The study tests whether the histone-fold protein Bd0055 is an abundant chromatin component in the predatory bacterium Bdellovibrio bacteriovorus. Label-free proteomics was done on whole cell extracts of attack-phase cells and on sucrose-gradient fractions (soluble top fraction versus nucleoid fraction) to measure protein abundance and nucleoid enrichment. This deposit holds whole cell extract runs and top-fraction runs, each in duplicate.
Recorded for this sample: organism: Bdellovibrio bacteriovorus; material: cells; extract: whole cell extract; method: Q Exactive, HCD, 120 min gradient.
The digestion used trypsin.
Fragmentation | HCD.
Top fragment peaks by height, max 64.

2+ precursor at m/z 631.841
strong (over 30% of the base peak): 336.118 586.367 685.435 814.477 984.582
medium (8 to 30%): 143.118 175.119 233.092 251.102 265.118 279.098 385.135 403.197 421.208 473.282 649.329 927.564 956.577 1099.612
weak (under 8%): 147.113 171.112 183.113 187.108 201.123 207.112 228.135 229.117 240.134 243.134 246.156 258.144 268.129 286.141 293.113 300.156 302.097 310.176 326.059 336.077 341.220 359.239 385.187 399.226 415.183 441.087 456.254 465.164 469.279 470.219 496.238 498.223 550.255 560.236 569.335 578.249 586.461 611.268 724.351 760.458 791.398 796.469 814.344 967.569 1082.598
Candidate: YDGIEVLNLAR
Conf.: 0.99
Other contenders: none close
Modified residues: none; Formula: C56H91N15O18; Calculated monoisotopic mass: 1261.6667 Da; Bond coverage: 10 of 10; Organism: Bdellovibrio bacteriovorus; Measured neutral mass: 1261.667 Da
Assigned peaks: GI-CO internal at 143.118, GI internal at 171.112, y1 at 175.119, EV-CO internal at 201.123, LN internal at 228.135, EV internal at 229.117, IE internal at 243.134, y2 at 246.156, a2 at 251.102, b2 at 279.098, DGI internal at 286.141, GIE internal at 300.156, b3 at 336.118, LNL internal at 341.220, y3 at 359.239, y7-NH3^2 at 399.226, DGIE internal at 415.183, y4-NH3 at 456.254, y4 at 473.282, b5-H2O at 560.236, y5-NH3 at 569.335, b5 at 578.249, y5 at 586.367, y6 at 685.435, y7-H2O at 796.469, y7 at 814.477, y8 at 927.564, y9 at 984.582, y10 at 1099.612